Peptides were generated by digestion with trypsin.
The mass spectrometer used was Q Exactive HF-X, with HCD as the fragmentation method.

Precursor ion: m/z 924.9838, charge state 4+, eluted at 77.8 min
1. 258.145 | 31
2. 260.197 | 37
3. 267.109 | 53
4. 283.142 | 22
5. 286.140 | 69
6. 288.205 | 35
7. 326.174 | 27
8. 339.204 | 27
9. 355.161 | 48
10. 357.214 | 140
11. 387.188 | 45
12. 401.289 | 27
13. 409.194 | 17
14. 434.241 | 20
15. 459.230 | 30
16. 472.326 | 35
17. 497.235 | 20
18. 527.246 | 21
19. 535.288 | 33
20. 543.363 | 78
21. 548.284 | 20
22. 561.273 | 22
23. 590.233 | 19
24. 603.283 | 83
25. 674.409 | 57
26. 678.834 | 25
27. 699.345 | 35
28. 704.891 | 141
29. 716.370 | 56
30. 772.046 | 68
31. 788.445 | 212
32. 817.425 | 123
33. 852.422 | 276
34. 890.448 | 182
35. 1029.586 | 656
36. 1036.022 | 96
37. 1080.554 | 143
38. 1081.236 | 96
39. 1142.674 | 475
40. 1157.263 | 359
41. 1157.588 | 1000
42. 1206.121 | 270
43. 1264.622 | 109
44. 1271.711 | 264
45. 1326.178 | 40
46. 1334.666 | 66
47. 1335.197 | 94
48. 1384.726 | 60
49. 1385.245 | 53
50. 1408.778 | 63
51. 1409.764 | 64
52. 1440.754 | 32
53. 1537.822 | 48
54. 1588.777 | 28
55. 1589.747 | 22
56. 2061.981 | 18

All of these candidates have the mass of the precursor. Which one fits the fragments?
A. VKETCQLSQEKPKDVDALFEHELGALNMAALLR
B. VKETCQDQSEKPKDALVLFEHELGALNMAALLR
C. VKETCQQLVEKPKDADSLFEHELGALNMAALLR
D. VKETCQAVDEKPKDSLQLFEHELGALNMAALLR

Answer: C, VKETCQQLVEKPKDADSLFEHELGALNMAALLR.

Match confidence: 99%
Peak annotations:
mz,ion
288.205,y2
401.289,y3
472.326,y4
543.363,y5
674.409,y6
788.445,y7
1029.586,y10
1142.674,y11
1271.711,y12
1408.778,y13
704.891,y13^2+
1537.822,y14
1036.022,y19^2+
1157.588,y21^2+
1206.121,y22^2+
1440.754,y26^2+
1157.263,y31^3+
357.214,b3
561.273,b5
409.194,b7^2+
1080.554,b19^2+
852.422,b22^3+
1334.666,b23^2+
339.204,b3-H2O
1326.178,b23-NH3^2+
258.145,internal-KE
267.109,internal-EH
387.188,internal-ADSL
527.246,internal-PKDAD